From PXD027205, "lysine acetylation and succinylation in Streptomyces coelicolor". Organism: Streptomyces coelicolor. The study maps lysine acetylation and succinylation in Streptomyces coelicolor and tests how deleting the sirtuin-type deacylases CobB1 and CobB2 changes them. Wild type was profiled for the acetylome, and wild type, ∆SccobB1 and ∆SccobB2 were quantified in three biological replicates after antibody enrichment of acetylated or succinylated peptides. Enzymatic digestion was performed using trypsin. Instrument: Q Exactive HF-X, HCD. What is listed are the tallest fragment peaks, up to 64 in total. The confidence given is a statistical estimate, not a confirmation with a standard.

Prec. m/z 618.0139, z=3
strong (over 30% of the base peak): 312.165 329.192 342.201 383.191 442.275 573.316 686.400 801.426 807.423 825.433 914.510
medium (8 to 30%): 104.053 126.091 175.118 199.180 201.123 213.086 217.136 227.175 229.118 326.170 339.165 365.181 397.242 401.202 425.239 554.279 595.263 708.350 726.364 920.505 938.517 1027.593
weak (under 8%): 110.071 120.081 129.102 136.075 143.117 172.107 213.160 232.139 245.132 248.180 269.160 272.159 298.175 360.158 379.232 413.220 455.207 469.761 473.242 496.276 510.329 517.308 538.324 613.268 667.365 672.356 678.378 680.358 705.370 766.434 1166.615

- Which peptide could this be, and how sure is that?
  1) ETK[Acetyl]PDLVLLDLMLPGR (0.99)

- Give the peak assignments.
  573.316  y5
801.426  y7
329.192  y3
442.275  y4
686.400  y6
825.433  b7
312.165  y3-NH3
383.191  b3-H2O
914.510  y8
342.201  int. LLD
807.423  b7-H2O
726.364  b6
126.091  immonium K(ac)-NH3
708.350  b6-H2O
175.118  y1
425.239  int. PDLV
326.170  int. PDL
229.118  int. DL
938.517  b8
1027.593  y9
401.202  b3
199.180  int. LL-CO
201.123  int. DL-CO
920.505  b8-H2O
213.086  b2-H2O
104.053  immonium M
227.175  int. LL
217.136  int. LM-CO
538.324  int. PDLVL
469.761  b8++
245.132  int. LM
360.158  int. DLM
496.276  int. K[Acetyl]PDL
413.220  b7++
143.117  immonium K(ac)
232.139  y2
213.160  int. LV
272.159  int. TK[Acetyl]
473.242  int. LDLM

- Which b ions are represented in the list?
  b3, b6, b7 and b8.

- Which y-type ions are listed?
  y1, y2, y3, y4, y5, y6, y7, y8 and y9.